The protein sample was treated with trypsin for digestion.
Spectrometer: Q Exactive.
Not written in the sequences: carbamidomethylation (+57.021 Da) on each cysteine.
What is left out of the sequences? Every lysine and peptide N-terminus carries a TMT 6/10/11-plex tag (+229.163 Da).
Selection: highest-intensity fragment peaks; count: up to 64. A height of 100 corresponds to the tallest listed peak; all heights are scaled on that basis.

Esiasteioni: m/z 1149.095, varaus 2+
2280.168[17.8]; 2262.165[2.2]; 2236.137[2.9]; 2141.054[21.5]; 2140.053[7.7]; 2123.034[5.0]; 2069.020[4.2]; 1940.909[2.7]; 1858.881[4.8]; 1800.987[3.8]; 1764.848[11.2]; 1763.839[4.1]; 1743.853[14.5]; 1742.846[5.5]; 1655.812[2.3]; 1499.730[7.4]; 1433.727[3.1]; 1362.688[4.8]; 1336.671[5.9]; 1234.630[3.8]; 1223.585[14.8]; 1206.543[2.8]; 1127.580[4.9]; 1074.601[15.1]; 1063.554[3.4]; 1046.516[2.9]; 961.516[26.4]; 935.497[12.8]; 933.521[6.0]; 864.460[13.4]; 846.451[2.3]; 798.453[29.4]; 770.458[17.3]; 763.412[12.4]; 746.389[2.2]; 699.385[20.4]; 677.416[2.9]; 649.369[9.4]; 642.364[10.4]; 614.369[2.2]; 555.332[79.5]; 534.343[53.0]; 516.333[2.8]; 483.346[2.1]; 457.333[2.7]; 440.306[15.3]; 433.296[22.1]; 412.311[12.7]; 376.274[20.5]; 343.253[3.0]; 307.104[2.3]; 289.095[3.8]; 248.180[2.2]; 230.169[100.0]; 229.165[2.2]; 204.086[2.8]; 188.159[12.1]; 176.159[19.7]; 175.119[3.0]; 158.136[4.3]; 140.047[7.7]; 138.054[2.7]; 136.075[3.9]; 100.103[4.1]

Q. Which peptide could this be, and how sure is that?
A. PLDSGVYICQATNDTGK
Match confidence: secure

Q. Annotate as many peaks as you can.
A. 230.169 = cleaved tag | 555.332 = b3 | 534.343 = y3 | 798.453 = b6 | 961.516 = b7 | 433.296 = y2 | 376.274 = y1 | 699.385 = b5 | 770.458 = a6 | 440.306 = b2 | 1074.601 = b8 | 1223.585 = y9 | 864.460 = y6 | 935.497 = y7 | 412.311 = a2 | 763.412 = y5 | 642.364 = b4 | 649.369 = y4 | 1499.730 = y11 | 933.521 = a7 | 1336.671 = y10 | 1742.846 = y14 | 1362.688 = b10 | 1763.839 = b14 | 136.075 = Y immonium | 289.095 = int(CQ) | 1234.630 = b9 | 1063.554 = y8 | 1433.727 = b11 | 516.333 = y3-H2O | 1655.812 = y13 | 846.451 = y6-H2O | 614.369 = a4 | 746.389 = y5-NH3

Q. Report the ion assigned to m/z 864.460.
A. m/z 864.460 is assigned as y6, that is, the last 6 residues (TNDTGK), charge 1+.